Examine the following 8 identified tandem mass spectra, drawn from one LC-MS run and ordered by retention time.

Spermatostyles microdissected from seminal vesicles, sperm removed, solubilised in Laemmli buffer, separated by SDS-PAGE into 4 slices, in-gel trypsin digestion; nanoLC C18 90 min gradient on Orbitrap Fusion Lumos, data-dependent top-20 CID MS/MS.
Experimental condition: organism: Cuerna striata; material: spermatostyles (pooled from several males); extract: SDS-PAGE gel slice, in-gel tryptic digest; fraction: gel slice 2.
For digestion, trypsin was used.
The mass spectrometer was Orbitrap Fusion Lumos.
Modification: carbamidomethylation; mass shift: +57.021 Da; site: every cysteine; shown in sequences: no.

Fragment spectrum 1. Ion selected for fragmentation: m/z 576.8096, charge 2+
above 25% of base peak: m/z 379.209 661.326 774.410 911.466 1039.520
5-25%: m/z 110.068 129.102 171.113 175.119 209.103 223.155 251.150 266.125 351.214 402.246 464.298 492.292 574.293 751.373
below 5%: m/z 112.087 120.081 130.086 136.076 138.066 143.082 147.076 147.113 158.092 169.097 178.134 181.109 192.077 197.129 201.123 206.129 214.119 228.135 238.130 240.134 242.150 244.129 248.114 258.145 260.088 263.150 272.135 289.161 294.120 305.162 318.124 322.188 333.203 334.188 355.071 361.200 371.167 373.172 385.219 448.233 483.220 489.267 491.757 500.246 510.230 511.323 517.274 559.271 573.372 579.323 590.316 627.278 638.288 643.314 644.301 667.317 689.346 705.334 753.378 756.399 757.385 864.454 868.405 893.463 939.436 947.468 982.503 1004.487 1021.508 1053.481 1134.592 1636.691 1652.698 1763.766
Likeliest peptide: IGAHISGDINR (firm)
Measured neutral mass: 1151.605 Da
Peaks accounted for:
661.326 y6
774.410 y7
911.466 y8
379.209 b4
1039.520 y10
351.214 a4
402.246 y3
574.293 y5
266.125 int. GAH
223.155 int. HI-CO
175.119 y1
464.298 a5
492.292 b5
209.103 int. AH
251.150 int. HI
171.113 b2
751.373 b8
272.135 y2-NH3
491.757 y9++
644.301 y6-NH3
982.503 y9
181.109 int. AH-CO
757.385 y7-NH3
322.188 int. AHI
158.092 y1-NH3
258.145 int. ISG
893.463 y8-H2O
756.399 y7-H2O
240.134 int. ISG-H2O
289.161 y2
1021.508 y10-H2O
373.172 int. ISGD
579.323 b6
260.088 int. SGD
643.314 y6-H2O
517.274 y4
361.200 b4-H2O
385.219 y3-NH3
242.150 b3
201.123 int. IS
112.087 immonium R-NH3
864.454 b9
228.135 int. IN
500.246 y4-NH3

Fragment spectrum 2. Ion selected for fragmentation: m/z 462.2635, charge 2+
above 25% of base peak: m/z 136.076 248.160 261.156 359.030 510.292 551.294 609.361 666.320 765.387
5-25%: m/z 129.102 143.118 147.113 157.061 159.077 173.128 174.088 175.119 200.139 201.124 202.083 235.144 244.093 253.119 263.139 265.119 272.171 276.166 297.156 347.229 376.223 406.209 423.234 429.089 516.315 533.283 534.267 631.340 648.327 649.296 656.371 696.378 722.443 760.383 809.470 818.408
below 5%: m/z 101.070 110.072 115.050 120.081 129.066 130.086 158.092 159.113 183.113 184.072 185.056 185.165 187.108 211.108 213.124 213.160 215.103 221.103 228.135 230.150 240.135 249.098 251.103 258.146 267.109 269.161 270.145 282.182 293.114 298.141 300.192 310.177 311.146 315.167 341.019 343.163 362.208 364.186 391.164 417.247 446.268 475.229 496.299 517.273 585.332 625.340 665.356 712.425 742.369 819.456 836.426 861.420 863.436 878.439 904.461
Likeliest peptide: NSIVYVTK (firm)
Measured neutral mass: 922.512 Da
Peaks accounted for:
609.361 y5
136.076 immonium Y
248.160 y2
510.292 y4
347.229 y3
760.383 b7-NH3
174.088 a2
147.113 y1
809.470 y7
129.102 y1-H2O
202.083 b2
722.443 y6
376.223 int. IVY
297.156 b3-H2O
230.150 y2-H2O
300.192 int. SIV
130.086 y1-NH3
315.167 b3
364.186 int. YVT
184.072 b2-H2O
362.208 int. VYV
185.056 b2-NH3
298.141 b3-NH3
282.182 int. SIV-H2O
Likely interfering peptide: SAVDQFTR, 2+, precursor 462.23. Ions: b2 159.077, y1 175.119, b3 258.146, y2 276.166, y3 423.234, y4 551.294, y5 666.320, y6 765.387, y7 836.426

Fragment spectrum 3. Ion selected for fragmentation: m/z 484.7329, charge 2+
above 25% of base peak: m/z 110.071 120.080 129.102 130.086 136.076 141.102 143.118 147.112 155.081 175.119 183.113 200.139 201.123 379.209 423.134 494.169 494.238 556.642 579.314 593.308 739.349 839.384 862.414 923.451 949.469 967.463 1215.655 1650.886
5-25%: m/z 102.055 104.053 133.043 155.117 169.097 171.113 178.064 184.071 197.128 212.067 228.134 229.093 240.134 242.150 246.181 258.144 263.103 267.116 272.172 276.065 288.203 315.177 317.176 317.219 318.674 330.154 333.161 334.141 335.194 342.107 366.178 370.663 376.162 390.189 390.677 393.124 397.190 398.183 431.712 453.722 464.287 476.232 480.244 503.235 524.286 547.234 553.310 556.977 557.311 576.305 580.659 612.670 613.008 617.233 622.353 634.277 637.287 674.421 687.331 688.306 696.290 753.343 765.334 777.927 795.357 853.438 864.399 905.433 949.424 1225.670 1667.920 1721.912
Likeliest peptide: NNFVDGFR (good)
From protein: Phosphatidylinositol-3-phosphatase SAC1 (g.14708, A0A1B6FDT6); Measured neutral mass: 967.451 Da
Peaks accounted for:
120.080 immonium F
593.308 y5
379.209 y3
494.238 y4
175.119 y1
229.093 b2
212.067 b2-NH3
376.162 b3
Likely interfering peptide: NLCDFAVK, 2+, precursor 483.74. Ions: y1 147.112, b2 228.134, y2 246.181, y3 317.219, y4 464.287, y5 579.314, y6 739.349

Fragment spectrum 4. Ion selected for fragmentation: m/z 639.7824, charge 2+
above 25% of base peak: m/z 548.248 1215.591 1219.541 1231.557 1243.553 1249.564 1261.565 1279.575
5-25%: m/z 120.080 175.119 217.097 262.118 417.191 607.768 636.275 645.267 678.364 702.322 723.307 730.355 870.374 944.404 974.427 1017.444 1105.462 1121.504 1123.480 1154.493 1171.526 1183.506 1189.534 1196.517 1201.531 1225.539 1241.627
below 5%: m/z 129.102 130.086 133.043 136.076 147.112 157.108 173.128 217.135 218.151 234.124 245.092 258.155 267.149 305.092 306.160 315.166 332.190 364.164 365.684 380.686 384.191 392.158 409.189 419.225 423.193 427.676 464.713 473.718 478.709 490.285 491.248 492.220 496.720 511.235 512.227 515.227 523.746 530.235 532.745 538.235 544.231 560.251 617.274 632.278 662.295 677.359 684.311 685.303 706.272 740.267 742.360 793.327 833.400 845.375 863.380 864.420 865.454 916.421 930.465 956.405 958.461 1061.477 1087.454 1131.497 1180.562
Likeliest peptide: FNFFSGCSNAK (good)
From protein: T-complex protein 1 subunit eta (g.26157, A0A1B6F0B1); Measured neutral mass: 1277.550 Da
Peaks accounted for:
723.307 y7
120.080 immonium F
262.118 b2
870.374 y8
1017.444 y9
636.275 y6
245.092 b2-NH3
234.124 a2
409.189 b3
419.225 y4
315.166 y3-NH3
129.102 y1-H2O
147.112 y1
332.190 y3
130.086 y1-NH3
133.043 immonium C(cam)
706.272 y7-NH3
218.151 y2
392.158 b3-NH3
1131.497 y10

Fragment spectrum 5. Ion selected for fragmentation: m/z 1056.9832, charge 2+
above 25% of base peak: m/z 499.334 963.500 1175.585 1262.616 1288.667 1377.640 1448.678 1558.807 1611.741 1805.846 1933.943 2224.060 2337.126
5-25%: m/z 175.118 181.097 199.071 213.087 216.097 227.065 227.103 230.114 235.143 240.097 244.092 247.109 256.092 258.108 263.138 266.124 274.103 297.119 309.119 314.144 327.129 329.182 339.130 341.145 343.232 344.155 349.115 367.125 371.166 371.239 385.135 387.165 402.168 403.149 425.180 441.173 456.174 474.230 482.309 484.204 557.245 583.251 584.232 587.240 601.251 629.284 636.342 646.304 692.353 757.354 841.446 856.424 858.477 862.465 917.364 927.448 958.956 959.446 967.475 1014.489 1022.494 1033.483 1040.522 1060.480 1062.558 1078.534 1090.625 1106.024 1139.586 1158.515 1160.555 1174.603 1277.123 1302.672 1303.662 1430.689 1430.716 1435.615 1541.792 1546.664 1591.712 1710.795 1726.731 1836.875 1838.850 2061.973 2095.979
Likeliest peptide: EDGTVYADSPDTAVMMGVVR (firm)
From protein: Phosphofructokinase domain-containing protein (g.34515, A0A1B6GIP8); Measured neutral mass: 2111.952 Da
Peaks accounted for:
1262.616 y12
1611.741 y15
1175.585 y11
1448.678 y14
1377.640 y13
963.500 y9
385.135 b4-H2O
692.353 y6
175.118 y1
484.204 b5-H2O
1078.534 y10
227.065 b2-H2O
862.465 y8
274.103 a3
403.149 b4
1710.795 y16

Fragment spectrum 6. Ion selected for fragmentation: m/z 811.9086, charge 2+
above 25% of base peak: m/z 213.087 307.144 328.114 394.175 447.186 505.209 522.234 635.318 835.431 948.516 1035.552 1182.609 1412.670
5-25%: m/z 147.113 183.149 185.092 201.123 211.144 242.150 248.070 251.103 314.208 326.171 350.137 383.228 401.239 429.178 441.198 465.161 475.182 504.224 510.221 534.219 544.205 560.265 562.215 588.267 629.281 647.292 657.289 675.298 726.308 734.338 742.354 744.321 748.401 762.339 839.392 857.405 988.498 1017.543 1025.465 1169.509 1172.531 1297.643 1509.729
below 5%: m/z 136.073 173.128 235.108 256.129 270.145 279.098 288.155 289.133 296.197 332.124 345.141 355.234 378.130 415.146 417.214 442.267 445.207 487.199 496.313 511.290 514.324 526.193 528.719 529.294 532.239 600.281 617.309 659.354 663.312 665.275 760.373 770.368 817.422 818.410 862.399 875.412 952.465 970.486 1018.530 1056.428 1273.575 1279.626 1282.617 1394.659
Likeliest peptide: LPDDFSISIIQSCK (firm)
From protein: Uncharacterized protein (g.33660, A0A1B6GWR2); Measured neutral mass: 1621.803 Da
Peaks accounted for:
328.114 int. PDD
835.431 y7
1035.552 y9
635.318 y5
394.175 y3
522.234 y4
1412.670 y12
948.516 y8
505.209 y4-NH3
307.144 y2
213.087 int. PD
1182.609 y10
475.182 int. PDDF
657.289 b6-H2O
748.401 y6
1297.643 y11
1509.729 y13
504.224 y4-H2O
562.215 int. PDDFS
441.198 b4
183.149 a2
857.405 b8-H2O
675.298 b6
211.144 b2
185.092 int. PD-CO
147.113 y1
242.150 int. IQ
201.123 int. SI
588.267 b5
248.070 int. SC
988.498 b9
350.137 int. DFS
326.171 b3
401.239 int. SISI
465.161 int. DDFS
314.208 int. ISI
1017.543 y9-H2O
378.130 int. DDF
270.145 int. SIS-H2O
289.133 y2-H2O
875.412 b8
296.197 int. ISI-H2O
818.410 y7-NH3
1018.530 y9-NH3
235.108 int. FS
970.486 b9-H2O
817.422 y7-H2O
442.267 int. SIIQ
173.128 int. SI-CO
332.124 int. DFS-H2O
617.309 y5-H2O
1279.626 y11-H2O
355.234 int. IIQ
288.155 int. SIS
770.368 b7-H2O
1394.659 y12-H2O

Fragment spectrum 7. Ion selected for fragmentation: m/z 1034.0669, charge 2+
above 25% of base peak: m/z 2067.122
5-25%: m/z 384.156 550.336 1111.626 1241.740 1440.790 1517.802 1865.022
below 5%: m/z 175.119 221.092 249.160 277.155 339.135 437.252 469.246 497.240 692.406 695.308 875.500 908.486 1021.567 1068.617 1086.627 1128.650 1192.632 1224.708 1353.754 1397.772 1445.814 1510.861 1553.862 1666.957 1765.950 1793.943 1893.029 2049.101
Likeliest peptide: GYYLISELPRPIDIYVR (firm)
From protein: PLAT domain-containing protein (g.19233, A0A1B6GEY0); Measured neutral mass: 2066.119 Da
Peaks accounted for:
2067.122 precursor
1517.802 b13
550.336 y4
384.156 b3
1111.626 y9-NH3
1440.790 y12-NH3
1865.022 a16
1241.740 y10
175.119 y1
1553.862 y13-NH3
497.240 b4
1128.650 y9
875.500 y7
1224.708 y10-NH3
1192.632 b10
1893.029 b16
1666.957 y14-NH3
221.092 b2
1793.943 b15
1765.950 a15
437.252 y3
469.246 a4
277.155 int. YL
1353.754 y11-NH3
249.160 int. YL-CO
692.406 int. PRPIDI

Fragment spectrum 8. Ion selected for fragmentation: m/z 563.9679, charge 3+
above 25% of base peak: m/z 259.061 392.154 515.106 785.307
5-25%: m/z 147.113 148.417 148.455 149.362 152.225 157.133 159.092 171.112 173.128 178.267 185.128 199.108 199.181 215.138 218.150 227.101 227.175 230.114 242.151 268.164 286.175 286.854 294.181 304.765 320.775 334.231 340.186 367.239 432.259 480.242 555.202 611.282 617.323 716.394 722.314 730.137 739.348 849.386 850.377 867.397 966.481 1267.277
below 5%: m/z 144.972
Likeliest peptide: ALTVPELVQQMFDAK (firm)
From protein: Tubulin beta chain (g.28965, A0A1B6FQ04); Measured neutral mass: 1688.882 Da
Peaks accounted for:
867.397 y7
157.133 a2
268.164 b3-H2O
850.377 y7-NH3
340.186 int. PEL
218.150 y2
966.481 y8
722.314 y6-NH3
611.282 y5
849.386 y7-H2O
480.242 y4
286.175 b3
739.348 y6
367.239 b4-H2O
185.128 b2
147.113 y1